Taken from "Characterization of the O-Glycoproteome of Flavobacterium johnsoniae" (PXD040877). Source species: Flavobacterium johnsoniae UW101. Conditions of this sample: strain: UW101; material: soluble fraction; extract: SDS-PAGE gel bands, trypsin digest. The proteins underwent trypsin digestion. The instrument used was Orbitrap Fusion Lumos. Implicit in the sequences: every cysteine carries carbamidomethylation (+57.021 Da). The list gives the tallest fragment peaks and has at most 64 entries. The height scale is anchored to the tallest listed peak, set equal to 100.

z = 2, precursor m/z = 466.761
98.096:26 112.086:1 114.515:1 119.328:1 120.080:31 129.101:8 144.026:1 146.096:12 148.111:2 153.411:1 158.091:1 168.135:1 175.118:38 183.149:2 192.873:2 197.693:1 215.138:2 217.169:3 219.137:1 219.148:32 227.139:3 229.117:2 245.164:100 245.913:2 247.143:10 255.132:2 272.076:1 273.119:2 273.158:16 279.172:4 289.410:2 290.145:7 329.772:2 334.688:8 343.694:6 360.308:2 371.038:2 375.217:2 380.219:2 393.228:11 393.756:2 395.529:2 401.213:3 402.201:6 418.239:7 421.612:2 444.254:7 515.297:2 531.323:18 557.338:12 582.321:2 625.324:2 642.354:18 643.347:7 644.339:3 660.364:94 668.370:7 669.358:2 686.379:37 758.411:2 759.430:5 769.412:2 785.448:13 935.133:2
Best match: not identified
Observed mass: 931.507 Da